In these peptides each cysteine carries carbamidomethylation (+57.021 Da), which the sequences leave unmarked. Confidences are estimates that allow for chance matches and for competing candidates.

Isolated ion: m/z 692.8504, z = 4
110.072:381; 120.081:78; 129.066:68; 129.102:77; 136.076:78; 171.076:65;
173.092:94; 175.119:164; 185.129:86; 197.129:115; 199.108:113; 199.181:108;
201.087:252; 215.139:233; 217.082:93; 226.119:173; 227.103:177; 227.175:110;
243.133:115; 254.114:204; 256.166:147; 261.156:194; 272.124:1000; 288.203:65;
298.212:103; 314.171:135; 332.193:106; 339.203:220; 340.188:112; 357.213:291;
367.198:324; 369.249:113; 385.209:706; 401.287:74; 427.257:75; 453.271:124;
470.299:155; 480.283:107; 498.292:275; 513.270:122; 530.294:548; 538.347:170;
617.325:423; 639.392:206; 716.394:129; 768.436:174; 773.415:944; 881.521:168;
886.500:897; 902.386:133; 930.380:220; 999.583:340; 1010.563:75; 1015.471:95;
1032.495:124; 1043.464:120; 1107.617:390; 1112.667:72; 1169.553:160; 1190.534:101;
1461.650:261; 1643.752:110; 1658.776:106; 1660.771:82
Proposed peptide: TDTSNHHHIFVGDLSPEIETHILR [99%]
Monoisotopic mass: 2767.3678 Da | Precursor mass error: +1.7 ppm | Explained intensity: 37% | Neutral mass: 2767.372 Da | Stretches of unproven order: T1-D2, T3-H8, V11-D13, L14-S15
Fragment matches:
mz,ion
175.119,y1 +R
288.203,y2 +L
401.287,y3 +I
538.347,y4 +H
639.392,y5 +T
768.436,y6 +E
881.521,y7 +I
1010.563,y8 +E
1107.617,y9 +P
217.082,b2 +TD
930.380,b8
1043.464,b9 +I
1190.534,b10 +F
1461.650,b13 +VGD
1643.752,b15-H2O
902.386,a8
1015.471,a9
272.124,internal VGD
340.188,internal PEI
385.209,internal VGDL
110.072,H immonium
120.081,F immonium

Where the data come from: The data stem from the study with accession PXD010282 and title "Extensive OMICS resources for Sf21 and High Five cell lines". Species listed for the study: Spodoptera frugiperda and Trichoplusia ni. Sample conditions: strain: Sf21; material: cells; extract: tryptic peptides, high pH reversed-phase prefractionated; method: MaxQuant Andromeda peak list, HCD FTMS. Proteins were digested with trypsin. Peaks come from MaxQuant's processed lists, in which most multiply charged fragments are given as 1+.